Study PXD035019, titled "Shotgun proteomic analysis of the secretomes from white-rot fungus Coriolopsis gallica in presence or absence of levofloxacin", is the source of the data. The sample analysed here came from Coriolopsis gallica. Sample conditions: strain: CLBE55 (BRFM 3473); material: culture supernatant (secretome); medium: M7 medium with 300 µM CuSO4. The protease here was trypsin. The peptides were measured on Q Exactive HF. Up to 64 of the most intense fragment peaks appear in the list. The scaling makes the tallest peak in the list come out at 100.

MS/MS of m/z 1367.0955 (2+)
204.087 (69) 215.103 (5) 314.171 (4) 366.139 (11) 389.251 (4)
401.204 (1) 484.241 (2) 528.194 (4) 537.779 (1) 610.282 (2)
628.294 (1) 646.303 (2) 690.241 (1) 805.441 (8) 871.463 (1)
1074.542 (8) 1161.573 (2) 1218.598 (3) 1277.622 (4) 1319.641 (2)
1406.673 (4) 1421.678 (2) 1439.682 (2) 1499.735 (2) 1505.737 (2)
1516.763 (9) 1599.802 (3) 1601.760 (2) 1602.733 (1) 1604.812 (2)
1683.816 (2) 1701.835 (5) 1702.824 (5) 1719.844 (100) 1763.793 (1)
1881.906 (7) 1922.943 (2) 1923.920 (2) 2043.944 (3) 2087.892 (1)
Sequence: DVVSTGSPGDN(+1216.42)VTIR
Estimated confidence: very likely
Other contenders: n/a
Theoretical neutral mass: 2732.1758 Da
Mass error: +0.2 ppm
Share of listed intensity explained: 73%
Bond coverage: 5 of 14
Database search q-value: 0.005
Protein match: laccase (lac1, Q1W6B1)
Measured neutral mass: 2732.176 Da
Order not shown by the fragments: D1-V2, T5-S7, P8-V12, T13-R15
What each peak is:
204.087,HexNAc
215.103,b2
314.171,b3
366.139,HexHexNAc
389.251,y3
401.204,b4
484.241,b5-H2O
528.194,Hex2HexNAc
628.294,b7-H2O
646.303,b7
871.463,y8
1516.763,Y0
1719.844,Y1